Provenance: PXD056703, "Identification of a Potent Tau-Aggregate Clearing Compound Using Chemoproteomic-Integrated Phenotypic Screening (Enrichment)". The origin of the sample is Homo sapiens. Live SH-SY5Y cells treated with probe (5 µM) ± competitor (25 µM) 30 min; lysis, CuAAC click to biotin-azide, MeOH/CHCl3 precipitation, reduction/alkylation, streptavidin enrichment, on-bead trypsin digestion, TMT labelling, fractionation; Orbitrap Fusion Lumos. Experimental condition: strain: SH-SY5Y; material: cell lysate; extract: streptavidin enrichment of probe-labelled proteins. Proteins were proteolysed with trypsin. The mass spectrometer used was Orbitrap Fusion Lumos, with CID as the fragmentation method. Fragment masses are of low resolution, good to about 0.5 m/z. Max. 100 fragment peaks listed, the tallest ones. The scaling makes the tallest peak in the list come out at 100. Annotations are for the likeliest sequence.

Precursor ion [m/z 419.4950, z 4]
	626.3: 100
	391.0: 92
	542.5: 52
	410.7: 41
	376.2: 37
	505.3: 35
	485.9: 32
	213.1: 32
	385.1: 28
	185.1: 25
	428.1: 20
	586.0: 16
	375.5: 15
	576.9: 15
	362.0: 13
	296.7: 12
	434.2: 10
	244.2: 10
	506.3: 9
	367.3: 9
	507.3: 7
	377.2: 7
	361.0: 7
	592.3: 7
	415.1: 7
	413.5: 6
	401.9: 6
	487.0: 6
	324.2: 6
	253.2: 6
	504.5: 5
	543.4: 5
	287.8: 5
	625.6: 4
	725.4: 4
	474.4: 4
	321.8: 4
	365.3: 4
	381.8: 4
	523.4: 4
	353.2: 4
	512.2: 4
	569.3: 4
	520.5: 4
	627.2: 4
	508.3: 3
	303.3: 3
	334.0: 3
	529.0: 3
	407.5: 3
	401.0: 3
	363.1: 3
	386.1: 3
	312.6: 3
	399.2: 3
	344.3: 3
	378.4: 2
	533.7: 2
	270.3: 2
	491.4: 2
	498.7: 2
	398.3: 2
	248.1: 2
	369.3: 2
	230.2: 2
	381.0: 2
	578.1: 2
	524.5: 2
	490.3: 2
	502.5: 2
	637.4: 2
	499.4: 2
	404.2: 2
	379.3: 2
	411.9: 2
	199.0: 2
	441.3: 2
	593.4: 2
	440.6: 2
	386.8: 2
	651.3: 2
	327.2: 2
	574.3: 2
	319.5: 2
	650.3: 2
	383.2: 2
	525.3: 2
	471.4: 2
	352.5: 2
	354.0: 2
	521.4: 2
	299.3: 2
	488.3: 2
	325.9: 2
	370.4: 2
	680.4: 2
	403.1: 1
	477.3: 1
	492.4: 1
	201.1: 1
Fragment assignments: 391.0 [y8+++ or b8+++] | 542.5 [b7++] | 376.2 [y1] | 505.3 [y2 or b2] | 485.9 [b6++] | 586.0 [y8++ or b8++] | 576.9 [b8-H2O++ or y8-H2O++] | 362.0 [b7+++] | 296.7 [y3++] | 434.2 [b9+++ or y9-H2O+++] | 377.2 [y1 M+1] | 592.3 [y3] | 593.4 [y3 M+1]
Top candidate: K[TMT6plex]FHEAQLSEK[TMT6plex] - low / [TMT6plex]-KFHEAQLSEK[TMT6plex] - very low
Precursor neutral mass: 1673.951 Da